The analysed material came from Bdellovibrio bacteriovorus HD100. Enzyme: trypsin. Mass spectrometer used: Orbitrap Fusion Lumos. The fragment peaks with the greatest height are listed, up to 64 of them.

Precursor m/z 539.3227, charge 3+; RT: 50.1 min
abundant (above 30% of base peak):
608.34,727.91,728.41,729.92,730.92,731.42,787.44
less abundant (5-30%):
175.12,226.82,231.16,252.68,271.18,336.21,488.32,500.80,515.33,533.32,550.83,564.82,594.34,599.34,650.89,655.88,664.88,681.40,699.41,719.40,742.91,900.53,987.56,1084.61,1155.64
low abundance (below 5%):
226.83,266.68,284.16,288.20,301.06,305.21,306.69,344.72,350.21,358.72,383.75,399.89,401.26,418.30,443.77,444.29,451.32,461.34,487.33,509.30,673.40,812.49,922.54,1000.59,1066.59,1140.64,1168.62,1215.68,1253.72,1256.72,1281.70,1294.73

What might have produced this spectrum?
(+304.21)-RAPSIGGGQSLIR (very strong, 99%)

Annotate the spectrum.
608.34: b10^2+, 787.44: y8, 1084.61: y11, 175.12: y1, 564.82: b9^2+, 515.33: b2-NH3, 664.88: b11^2+, 1155.64: y12, 599.34: b10-H2O^2+, 699.41: b4-NH3, 900.53: y9, 533.32: precursor-H2O^3+, 987.56: y10, 500.80: b8^2+, 231.16: b1^2+, 271.18: y2-NH3, 488.32: y4, 655.88: b11-H2O^2+, 673.40: y6, 358.72: b4^2+, 266.68: b2^2+, 812.49: b5-NH3, 1215.68: b10, 443.77: b6^2+, 1066.59: y11-H2O, 305.21: tag ion, 288.20: y2, 350.21: b4-NH3^2+, 306.69: b3-NH3^2+

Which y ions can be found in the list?
y1, y2, y4, y6, y8, y9, y10, y11 and y12.

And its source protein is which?
Prepilin-type N-terminal cleavage/methylation domain-containing protein (Bd2210, Q6ML13), residues 240 to 252.